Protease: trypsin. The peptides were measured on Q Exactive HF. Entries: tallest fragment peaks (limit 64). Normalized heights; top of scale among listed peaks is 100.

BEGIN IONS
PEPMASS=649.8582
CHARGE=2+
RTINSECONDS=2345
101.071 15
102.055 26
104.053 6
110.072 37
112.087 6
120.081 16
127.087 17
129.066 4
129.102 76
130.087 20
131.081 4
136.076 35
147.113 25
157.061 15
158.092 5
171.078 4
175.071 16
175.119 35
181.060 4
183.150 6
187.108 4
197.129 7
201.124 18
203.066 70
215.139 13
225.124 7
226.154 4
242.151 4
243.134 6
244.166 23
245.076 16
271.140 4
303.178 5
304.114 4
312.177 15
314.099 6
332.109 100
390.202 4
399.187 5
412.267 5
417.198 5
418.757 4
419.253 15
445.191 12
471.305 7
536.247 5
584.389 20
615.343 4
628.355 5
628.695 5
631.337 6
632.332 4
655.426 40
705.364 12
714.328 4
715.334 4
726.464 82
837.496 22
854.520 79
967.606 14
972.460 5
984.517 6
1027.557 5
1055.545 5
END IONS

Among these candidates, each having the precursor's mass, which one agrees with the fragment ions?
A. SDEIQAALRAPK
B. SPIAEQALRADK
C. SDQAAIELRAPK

Result: A, SDEIQAALRAPK. Ion types: b and y; matched: 14 for A, 1 for B and 8 for C.

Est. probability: 99%
What each peak is:
101.071,immonium Q
102.055,immonium E
112.087,immonium R-NH3
129.102,y1-H2O
130.087,y1-NH3
147.113,y1
175.071,a2
203.066,b2
215.139,int EI-CO
225.124,int EI-H2O
226.154,y2-H2O
242.151,int IQ
243.134,int EI
244.166,y2
245.076,int DE
271.140,int QAA
304.114,a3
314.099,b3-H2O
332.109,b3
412.267,int AALR
417.198,a4
419.253,y8-NH3++
445.191,b4
471.305,y4
584.389,y5
655.426,y6
715.334,b7
726.464,y7
837.496,y8-NH3
854.520,y8
967.606,y9
984.517,b9
1027.557,a10
1055.545,b10